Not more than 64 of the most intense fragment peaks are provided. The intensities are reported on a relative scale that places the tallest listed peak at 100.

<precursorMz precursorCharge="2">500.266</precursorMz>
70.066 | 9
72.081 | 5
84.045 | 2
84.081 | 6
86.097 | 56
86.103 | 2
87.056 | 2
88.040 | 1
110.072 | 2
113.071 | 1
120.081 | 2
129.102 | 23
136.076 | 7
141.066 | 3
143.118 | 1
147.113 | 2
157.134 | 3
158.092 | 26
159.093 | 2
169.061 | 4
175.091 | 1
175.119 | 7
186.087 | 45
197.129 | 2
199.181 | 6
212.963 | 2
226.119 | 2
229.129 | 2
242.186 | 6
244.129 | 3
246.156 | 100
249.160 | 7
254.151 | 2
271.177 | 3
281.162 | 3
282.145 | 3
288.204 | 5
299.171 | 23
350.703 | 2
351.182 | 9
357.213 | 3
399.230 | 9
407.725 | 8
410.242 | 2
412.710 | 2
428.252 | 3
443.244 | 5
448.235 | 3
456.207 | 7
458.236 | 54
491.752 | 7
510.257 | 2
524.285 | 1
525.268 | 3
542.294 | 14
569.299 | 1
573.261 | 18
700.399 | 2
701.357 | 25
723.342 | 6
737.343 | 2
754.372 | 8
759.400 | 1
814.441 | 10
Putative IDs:
* NAIKDPDAR - 99%
Elemental formula: C41H70N14O15 | Share of listed intensity explained: 81% | Backbone bonds with an ion: 7 of 8 | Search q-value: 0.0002 | Protein: NADH dehydrogenase [ubiquinone] 1 alpha subcomplex subunit 9, mitochondrial (NDUFA9, P34943) | Position in protein: 251-259 | Organism: Bos taurus | Measured neutral mass: 998.517 Da | Peptide ends: one end was not made by the enzyme | Order not fixed by the main ion series: P6-D7
Explained peaks: 70.066 immonium P, 84.081 immonium K-NH3, 86.097 immonium L/I, 87.056 a1, 88.040 immonium D, 158.092 a2, 169.061 b2-NH3, 175.119 y1, 186.087 b2, 229.129 y2-NH3, 242.186 internal IK, 244.129 internal KD, 246.156 y2, 271.177 a3, 281.162 b3-H2O, 282.145 b3-NH3, 299.171 b3, 351.182 y6^2+, 357.213 internal IKD, 407.725 y7^2+, 410.242 b4-NH3, 428.252 internal AIKD, 443.244 y8^2+, 456.207 internal KDPD, 458.236 y4, 491.752 precursor-NH3^2+, 524.285 b5-H2O, 525.268 b5-NH3, 542.294 b5, 573.261 y5, 701.357 y6, 737.343 b7-NH3, 754.372 b7, 814.441 y7

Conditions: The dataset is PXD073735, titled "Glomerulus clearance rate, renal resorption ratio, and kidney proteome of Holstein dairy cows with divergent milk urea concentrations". Species sampled: Bos taurus. Sample conditions: strain: German Holstein; material: kidney cortex and medulla; medium: total mixed ration, 15% crude protein. Enzyme: trypsin. Data were collected on Q Exactive HF.